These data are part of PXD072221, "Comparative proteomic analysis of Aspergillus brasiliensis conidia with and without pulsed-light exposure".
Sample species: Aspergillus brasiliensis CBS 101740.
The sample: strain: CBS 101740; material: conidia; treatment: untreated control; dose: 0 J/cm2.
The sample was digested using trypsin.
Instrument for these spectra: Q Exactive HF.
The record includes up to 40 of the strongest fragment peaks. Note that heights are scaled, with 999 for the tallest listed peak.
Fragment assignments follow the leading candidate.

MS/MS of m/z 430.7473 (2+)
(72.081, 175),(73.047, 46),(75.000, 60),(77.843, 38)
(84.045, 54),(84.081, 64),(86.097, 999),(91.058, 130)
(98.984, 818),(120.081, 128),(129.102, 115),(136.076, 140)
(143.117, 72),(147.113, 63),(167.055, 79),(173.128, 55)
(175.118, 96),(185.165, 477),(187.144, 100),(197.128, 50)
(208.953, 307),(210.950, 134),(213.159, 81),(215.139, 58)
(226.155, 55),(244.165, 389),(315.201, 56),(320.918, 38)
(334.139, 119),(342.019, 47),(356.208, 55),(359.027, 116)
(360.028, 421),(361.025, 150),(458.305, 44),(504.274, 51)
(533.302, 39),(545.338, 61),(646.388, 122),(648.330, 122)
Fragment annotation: 147.113 y1+ | 244.165 y2+ | 315.201 y3+ | 533.302 y5+ | 648.330 y6+ | 213.159 b2+ | 129.102 y1-H2O+ | 226.155 y2-H2O+ | 185.165 a2+ | 334.139 internal DAF | 72.081 V immonium | 84.081 K-NH3 immonium | 86.097 L/I immonium | 120.081 F immonium
Plausible peptides:
  LVDAFAPK - 98%
Mass error: -0.4 ppm | Explained intensity: 46% | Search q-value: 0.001 | Protein: Cytoskeleton assembly control protein Sla2 (ASPBRDRAFT_61705, A0A1L9V320) | Taxon: Aspergillus brasiliensis | Neutral mass: 859.480 Da | Order not fixed by the main ion series: L1-V2, A4-F5